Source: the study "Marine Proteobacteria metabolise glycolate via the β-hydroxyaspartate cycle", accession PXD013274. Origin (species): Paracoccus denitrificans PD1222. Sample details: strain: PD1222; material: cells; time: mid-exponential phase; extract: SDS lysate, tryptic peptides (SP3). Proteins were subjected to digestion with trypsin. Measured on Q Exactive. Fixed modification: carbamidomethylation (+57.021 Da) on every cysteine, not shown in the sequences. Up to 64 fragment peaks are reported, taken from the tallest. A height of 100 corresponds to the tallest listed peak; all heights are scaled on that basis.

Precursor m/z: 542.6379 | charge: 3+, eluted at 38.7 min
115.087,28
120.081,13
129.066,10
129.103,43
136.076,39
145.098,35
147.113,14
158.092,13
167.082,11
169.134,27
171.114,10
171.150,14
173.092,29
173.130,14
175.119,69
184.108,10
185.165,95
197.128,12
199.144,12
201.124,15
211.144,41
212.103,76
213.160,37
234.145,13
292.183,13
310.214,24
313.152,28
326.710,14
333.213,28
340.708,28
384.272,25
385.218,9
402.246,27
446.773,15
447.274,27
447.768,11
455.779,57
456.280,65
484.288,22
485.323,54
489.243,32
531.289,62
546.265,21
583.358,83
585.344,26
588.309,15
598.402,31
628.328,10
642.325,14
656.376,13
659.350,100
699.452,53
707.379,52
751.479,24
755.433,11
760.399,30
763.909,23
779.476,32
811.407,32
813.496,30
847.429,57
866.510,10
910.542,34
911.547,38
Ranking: {"VIDRVPVSTQENLR": "very strong"}
Molecular formula: C69H120N22O23; Monoisotopic mass: 1624.8897 Da; Precursor error: +1.4 ppm; Explained intensity: 41%; Cleavages seen: 11 of 13; Residues the ladder does not order: D3-R4, N12-L13
Matched peaks:
ion	m/z
y1	175.119
y3	402.246
y4	531.289
y5	659.350
y6	760.399
y7	847.429
y12^2+	707.379
y13^2+	763.909
b2	213.160
b4	484.288
b5	583.358
b5^2+	292.183
b6^2+	340.708
b7	779.476
b8	866.510
y1-NH3	158.092
y3-NH3	385.218
y5-NH3	642.325
a2	185.165
a7	751.479